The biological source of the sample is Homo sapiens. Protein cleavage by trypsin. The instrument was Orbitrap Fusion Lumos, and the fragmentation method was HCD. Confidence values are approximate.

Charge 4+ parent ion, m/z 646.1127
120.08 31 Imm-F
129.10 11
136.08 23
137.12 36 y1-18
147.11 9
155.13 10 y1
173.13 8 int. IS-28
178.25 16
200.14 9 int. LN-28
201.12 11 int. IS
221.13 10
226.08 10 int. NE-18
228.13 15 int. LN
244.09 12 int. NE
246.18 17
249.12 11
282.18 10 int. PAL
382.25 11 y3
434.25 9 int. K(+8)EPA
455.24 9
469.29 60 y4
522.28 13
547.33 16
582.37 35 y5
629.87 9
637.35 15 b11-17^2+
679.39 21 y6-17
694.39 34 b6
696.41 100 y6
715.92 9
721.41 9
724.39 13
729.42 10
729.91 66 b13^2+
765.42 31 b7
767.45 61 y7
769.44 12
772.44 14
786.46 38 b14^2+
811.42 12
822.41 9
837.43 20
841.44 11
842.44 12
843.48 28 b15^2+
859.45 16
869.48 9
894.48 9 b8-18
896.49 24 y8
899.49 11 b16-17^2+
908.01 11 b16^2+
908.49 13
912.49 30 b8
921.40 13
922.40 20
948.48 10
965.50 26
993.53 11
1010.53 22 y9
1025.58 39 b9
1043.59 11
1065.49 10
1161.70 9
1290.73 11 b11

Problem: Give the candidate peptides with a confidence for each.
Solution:
1. K(+8)ISELDAFLK(+8)EPALNEANLSNLK(+8) 99%

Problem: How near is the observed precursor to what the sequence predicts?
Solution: The error is -0.3 ppm relative to the theoretical m/z of 646.1129.

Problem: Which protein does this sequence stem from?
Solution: Proteasome activator complex subunit 1 (PSME1, Q06323), residues 36 to 58.